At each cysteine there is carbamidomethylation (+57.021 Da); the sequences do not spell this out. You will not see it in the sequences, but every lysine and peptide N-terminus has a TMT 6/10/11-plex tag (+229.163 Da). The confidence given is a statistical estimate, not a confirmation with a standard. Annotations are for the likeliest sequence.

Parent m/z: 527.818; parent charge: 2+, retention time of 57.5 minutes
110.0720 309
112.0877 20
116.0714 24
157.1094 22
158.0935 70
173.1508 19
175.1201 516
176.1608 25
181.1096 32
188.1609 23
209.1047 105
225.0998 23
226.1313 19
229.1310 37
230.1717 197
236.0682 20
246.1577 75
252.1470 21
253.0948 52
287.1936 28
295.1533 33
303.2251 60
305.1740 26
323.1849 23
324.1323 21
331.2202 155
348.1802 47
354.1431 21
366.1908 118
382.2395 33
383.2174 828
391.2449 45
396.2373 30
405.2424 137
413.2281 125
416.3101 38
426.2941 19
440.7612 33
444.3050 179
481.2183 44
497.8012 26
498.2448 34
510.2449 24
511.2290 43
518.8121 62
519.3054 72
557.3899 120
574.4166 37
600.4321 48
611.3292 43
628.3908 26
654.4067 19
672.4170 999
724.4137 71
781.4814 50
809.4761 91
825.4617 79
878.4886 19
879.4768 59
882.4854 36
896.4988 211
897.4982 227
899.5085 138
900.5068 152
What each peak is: 110.0720: immonium H; 112.0877: immonium R-NH3; 157.1094: y1-H2O; 158.0935: y1-NH3; 175.1201: y1; 181.1096: int(HA-CO); 209.1047: int(HA); 225.0998: int(DH-CO); 229.1310: y2-NH3; 230.1717: intact tag; 246.1577: y2; 253.0948: int(DH); 303.2251: a1; 324.1323: int(DHA); 331.2202: b1; 366.1908: y3-NH3; 383.2174: y3; 396.2373: b5-H2O(2+); 405.2424: b5(2+); 416.3101: a2; 426.2941: b2-H2O; 440.7612: b6(2+); 444.3050: b2; 481.2183: y4-NH3; 498.2448: y4; 518.8121: precursor-H2O(2+); 519.3054: precursor-NH3(2+); 557.3899: b3; 611.3292: y5; 654.4067: b4-H2O; 672.4170: b4; 724.4137: y6; 781.4814: a5; 809.4761: b5
Best hit: TLLDHAR
Confidence in the match: 99%
Mods: only the fixed ones | Elemental formula: C43[13C]4H80N13[15N]O13 | Theoretical neutral mass: 1053.6134 Da | Intensity explained: 74% | Cleavages seen: 6 of 6 | Protein's organism: Desulfitobacterium hafniense | Observed mass: 1053.621 Da

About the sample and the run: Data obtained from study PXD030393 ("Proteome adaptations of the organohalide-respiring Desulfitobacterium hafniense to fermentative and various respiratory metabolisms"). The sample under study is from Desulfitobacterium hafniense DCB-2. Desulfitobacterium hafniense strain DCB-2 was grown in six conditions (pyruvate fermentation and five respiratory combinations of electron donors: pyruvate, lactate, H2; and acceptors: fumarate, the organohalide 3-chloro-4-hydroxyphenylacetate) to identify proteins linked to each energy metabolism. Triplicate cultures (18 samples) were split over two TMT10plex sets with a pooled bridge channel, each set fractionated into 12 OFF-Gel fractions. Conditions of this sample: strain: DCB-2; material: cells; extract: OFF-Gel peptide fraction; fraction: 10. Peptides were generated by digestion with trypsin. MS instrument: Orbitrap Fusion Lumos | fragmentation: HCD.